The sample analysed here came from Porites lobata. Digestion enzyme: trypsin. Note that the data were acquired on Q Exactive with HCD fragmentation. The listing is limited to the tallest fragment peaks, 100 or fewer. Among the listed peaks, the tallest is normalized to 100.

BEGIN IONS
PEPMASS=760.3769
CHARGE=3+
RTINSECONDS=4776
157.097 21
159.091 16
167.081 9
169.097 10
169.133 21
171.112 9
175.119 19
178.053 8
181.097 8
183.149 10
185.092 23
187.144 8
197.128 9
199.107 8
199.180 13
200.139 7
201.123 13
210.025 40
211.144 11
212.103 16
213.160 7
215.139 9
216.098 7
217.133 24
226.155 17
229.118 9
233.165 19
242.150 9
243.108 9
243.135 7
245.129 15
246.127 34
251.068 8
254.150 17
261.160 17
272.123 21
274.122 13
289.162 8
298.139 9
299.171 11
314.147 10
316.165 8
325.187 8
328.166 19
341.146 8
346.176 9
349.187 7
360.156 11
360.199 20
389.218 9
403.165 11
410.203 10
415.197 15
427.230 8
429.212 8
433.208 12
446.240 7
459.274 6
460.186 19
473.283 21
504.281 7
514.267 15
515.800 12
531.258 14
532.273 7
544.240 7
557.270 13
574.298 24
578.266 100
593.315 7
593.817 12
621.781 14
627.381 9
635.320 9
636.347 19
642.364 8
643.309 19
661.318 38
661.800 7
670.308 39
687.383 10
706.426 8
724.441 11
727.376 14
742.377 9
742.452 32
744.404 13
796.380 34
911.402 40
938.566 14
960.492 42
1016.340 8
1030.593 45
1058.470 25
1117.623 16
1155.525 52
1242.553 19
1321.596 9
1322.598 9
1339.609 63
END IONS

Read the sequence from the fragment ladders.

Converting the precursor at m/z 760.3769 (3+) to neutral mass gives 2278.109 Da.

y ladder (C-terminus first), start = water + proton (19.018):
y1 175.119: +156.101 = R
y2 289.162: +114.043 = N
y3 360.199: +71.037 = A
y4 473.283: +113.084 = L/I
y5 636.347: +163.064 = Y
y6 796.380: +160.033 = C(+57.02)
y7 911.402: +115.022 = D
y8 1058.470: +147.068 = F
y9 1155.525: +97.055 = P
y10 1242.553: +87.028 = S
y11 1339.609: +97.056 = P
Beyond the last y ion, up to the whole peptide (MH+): 939.51 = unidentified residues

b-ion ladder, read starting at the N-terminus, from a single proton (1.007):
b2 261.160: +260.153 = maybe F + L/I; order not shown
b3 389.218: +128.058 = Q
b5 574.298: +185.080 = maybe A + N, or G + Q; order not shown
b6 687.383: +113.085 = L/I
b7 744.404: +57.021 = G

b 744.404 plus y 1339.609 differs from the neutral mass plus two protons by 196.11 = maybe P + V; order not shown

Reading, N- to C-terminus: (260.153 Da)Q(185.080 Da)LG(196.11 Da)PSPFDC[Carbamidomethyl]YLANR (unresolved stretches are given as masses). L stands for leucine or isoleucine, which have the same mass.

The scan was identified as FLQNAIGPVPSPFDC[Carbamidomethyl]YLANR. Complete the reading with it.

260.153: FL, 260.152 by calculation
185.080: NA, 185.080 by calculation
196.11: PV, 196.121 by calculation
The whole peptide comes to 2278.120 Da, against 2278.109 measured.

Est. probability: 90%
Peak annotations:
y1 175.119
y2 289.162
y3 360.199
y4 473.283
y5 636.347
y6 796.380
y7 911.402
y8 1058.470
y9 1155.525
y9++ 578.266
y10 1242.553
y10++ 621.781
y11 1339.609
y11++ 670.308
b2 261.160
b3 389.218
b5 574.298
b6 687.383
b7 744.404
y11-H2O 1321.596
y11-NH3++ 661.800
b5-NH3 557.270
b7-NH3 727.376
a2 233.165
int(AIG) 242.150
int(GPV) 254.150
int(NAI) 299.171
int(QNA) 314.147
int(PFD) 360.156
int(LQNA) 427.230
int(PSPF) 429.212
int(PSPFD) 544.240
y11-H2O isotope 1322.598